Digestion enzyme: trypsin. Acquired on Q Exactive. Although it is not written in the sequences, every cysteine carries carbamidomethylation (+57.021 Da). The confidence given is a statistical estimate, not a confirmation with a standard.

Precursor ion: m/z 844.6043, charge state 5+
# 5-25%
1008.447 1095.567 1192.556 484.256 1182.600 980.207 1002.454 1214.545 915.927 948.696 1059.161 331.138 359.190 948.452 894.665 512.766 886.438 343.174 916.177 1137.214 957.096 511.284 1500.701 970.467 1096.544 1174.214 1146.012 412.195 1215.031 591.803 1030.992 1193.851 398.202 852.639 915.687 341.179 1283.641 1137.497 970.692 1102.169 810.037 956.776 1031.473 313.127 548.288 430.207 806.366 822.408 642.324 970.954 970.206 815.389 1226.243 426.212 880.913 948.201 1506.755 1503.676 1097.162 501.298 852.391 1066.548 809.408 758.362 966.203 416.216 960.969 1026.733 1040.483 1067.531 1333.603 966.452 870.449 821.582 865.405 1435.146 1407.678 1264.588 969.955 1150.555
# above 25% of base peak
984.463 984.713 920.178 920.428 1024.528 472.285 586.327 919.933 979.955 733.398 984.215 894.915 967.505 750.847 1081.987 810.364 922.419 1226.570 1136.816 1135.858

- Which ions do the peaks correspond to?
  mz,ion
472.285,y4
586.327,y5
733.398,y6
870.449,y7
967.505,y8
484.256,y8²⁺
1024.528,y9
512.766,y9²⁺
1095.567,y10
548.288,y10²⁺
1182.600,y11
591.803,y11²⁺
1283.641,y12
642.324,y12²⁺
1500.701,y14
750.847,y14²⁺
865.405,y16²⁺
922.419,y17²⁺
979.955,y18²⁺
1008.447,y19²⁺
1081.987,y20²⁺
1146.012,y21²⁺
1214.545,y22²⁺
810.037,y22³⁺
956.776,y26³⁺
1002.454,y27³⁺
1059.161,y29³⁺
1102.169,y30³⁺
1135.858,y31³⁺
1192.556,y33³⁺
1226.243,y34³⁺
343.174,b3
430.207,b4
806.366,y15-NH3²⁺
1137.497,y21-NH3²⁺
412.195,b4-H2O
313.127,internal WGS-H2O
331.138,internal WGS
359.190,internal GSIT
1226.570,y34³⁺+i

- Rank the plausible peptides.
  VWGSITGLTEGLHGFHVHQFGDNTQGCTSAGPHFNPLSR
Confidence in the match: 0.99